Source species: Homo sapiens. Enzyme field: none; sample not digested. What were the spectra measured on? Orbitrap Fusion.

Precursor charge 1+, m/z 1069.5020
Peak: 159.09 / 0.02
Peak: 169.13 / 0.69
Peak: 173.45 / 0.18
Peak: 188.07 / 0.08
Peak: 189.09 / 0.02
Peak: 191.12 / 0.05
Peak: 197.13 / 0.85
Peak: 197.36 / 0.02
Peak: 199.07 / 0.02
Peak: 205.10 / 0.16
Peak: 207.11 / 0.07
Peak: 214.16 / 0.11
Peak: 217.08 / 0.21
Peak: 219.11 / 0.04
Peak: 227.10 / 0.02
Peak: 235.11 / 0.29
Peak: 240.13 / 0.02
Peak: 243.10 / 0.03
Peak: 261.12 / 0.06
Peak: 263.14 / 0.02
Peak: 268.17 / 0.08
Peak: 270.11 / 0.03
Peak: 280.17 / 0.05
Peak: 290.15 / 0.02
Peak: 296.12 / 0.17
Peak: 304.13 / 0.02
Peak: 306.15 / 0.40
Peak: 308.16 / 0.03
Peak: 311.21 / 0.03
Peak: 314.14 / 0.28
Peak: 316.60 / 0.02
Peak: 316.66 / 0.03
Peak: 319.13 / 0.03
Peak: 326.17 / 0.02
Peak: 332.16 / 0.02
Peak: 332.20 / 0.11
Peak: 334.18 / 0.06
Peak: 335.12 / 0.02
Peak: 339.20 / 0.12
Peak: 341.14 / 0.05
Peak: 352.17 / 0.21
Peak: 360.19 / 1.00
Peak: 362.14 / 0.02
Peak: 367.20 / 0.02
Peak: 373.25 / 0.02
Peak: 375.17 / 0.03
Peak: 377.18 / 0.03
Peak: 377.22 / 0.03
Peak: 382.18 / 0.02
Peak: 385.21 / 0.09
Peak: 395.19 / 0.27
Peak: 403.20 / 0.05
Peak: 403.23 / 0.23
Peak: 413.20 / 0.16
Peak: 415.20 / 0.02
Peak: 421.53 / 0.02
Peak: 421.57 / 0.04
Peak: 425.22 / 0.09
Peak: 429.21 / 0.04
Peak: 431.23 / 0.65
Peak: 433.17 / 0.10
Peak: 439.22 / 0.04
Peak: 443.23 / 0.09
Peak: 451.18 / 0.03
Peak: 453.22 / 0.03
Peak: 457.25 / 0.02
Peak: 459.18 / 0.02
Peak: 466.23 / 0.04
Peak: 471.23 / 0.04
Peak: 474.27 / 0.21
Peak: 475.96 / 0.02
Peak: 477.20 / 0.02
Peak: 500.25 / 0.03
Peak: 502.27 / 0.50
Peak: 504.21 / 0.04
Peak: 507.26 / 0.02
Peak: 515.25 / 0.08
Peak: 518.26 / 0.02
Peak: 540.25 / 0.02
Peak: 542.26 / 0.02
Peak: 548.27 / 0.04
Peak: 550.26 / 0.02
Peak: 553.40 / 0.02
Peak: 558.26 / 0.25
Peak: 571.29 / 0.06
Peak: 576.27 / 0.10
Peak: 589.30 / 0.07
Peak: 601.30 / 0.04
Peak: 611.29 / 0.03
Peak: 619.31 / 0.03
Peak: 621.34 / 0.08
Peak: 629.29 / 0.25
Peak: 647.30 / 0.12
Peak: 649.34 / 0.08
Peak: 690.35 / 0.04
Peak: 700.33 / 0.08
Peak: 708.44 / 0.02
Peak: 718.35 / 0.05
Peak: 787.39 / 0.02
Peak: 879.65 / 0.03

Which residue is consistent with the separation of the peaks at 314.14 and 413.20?
The spacing of 99.06 matches valine (V), whose residue mass is 99.07.

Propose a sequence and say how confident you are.
SEPVYAAFW
Probability: 99%
Not ruled out: nothing close

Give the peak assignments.
PVY internal 360.19; PVYA internal 431.23; PVYAA internal 502.27; YAA internal 306.15; b3 314.14; b4-H2O 395.19; b5-H2O 558.26; b6-H2O 629.29; b2 217.08; y2 352.17; y1 205.10; b4 413.20; b6 647.30; b5 576.27; a4 385.21; b7-H2O 700.33; PVYAAF internal 649.34; VYA internal 334.18; b7 718.35; a7 690.35; a5 548.27; YAAF internal 453.22; a6 619.31; EPV-H2O internal 308.16; a2 189.09; AAF internal 290.15; EPV internal 326.17; immonium W 159.09

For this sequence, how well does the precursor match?
The m/z calculates to 1069.4989, so the error is +2.9 ppm.

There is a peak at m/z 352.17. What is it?
Assignment for m/z 352.17: y2, i.e. the last 2 residues (FW), charge 1+.

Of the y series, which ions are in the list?
y1 and y2.

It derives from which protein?
Tripartite motif-containing protein 16-like protein (TRIM16L, Q309B1), residues 311 to 319; the same sequence is also encoded elsewhere (other genes: 1).